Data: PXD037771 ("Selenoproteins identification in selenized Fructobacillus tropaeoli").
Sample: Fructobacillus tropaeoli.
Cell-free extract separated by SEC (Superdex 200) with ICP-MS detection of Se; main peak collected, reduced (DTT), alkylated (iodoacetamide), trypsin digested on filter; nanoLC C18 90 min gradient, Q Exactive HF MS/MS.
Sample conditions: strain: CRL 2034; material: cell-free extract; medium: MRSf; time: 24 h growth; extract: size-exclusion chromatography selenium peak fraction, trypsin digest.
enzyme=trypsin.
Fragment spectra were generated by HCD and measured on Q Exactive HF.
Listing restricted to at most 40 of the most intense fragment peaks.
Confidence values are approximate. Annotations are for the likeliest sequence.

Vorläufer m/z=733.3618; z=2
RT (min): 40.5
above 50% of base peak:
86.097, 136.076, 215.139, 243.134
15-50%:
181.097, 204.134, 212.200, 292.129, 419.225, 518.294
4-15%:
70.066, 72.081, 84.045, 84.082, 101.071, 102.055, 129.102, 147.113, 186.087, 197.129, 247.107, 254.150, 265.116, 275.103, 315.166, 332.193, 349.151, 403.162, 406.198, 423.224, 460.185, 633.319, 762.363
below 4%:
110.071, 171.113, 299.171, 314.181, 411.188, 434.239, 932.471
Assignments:
  72.081 Imm-V
  84.045 Imm-E-H2O
  84.082 Imm-K-NH3
  86.097 Imm-L/I
  101.071 Imm-Q
  102.055 Imm-E
  129.102 y1-H2O
  136.076 Imm-Y
  147.113 y1
  171.113 internal-GI
  186.087 internal-QG
  204.134 y2
  215.139 a2
  243.134 b2
  292.129 internal-YQ
  299.171 internal-QGI
  314.181 y3-H2O
  315.166 y3-NH3
  332.193 y3
  349.151 internal-YQG
  406.198 b3
  419.225 y4
  518.294 y5
  633.319 y6
  762.363 y7
  932.471 y9
Best match: LEYQGIEDVSQGK, probability 99%
Modifications: none; Precursor error: -0.4 ppm; Explained intensity: 83%; Bond coverage: 10 of 12; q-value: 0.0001; Source protein: Phosphoribosylformylglycinamidine synthase subunit PurS (purS, A0A3F3HBG0); Location: 29-41; Residues the ladder does not order: L1-E2, G5-I6